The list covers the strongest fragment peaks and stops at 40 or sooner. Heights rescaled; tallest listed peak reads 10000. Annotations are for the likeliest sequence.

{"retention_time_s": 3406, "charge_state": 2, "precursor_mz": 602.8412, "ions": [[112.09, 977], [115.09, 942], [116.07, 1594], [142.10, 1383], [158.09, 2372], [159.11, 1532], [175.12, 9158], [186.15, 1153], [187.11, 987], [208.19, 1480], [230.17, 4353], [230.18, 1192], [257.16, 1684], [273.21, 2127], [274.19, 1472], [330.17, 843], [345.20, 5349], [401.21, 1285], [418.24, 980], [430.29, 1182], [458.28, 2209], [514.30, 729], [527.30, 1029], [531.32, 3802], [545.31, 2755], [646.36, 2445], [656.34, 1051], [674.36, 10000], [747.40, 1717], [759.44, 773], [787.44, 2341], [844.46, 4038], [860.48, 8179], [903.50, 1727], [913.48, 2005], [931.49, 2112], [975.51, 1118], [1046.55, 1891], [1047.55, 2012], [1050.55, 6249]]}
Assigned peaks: 175.12 y1, 274.19 y2, 418.24 y4, 531.32 y5, 747.40 y7, 860.48 y8, 345.20 b1, 458.28 b2, 545.31 b3, 674.36 b4, 787.44 b5, 844.46 b6, 931.49 b7, 158.09 y1-NH3, 257.16 y2-NH3, 401.21 y4-NH3, 514.30 y5-NH3, 527.30 b3-H2O, 656.34 b4-H2O, 913.48 b7-H2O, 430.29 a2, 646.36 a4, 759.44 a5, 903.50 a7, 159.11 internal-SV-CO, 187.11 internal-SV, 330.17 internal-LSE, 112.09 R-NH3 immonium, 230.17 tag ion
Interpretation: [TMT6plex]-DLSELGSVR
Est. probability: 0.99
Other candidates: none close
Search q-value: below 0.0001; Source protein: Plectin (PLEC, Q15149); Organism: Homo sapiens; Measured neutral mass: 1203.668 Da; Order not fixed by the main ion series: none

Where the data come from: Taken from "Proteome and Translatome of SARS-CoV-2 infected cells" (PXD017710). Origin (species): Homo sapiens. Experimental condition: run type: fraction series; material: cells; fraction: 3. The digesting enzyme was trypsin. Precursors were fragmented using HCD; instrument: Q Exactive HF.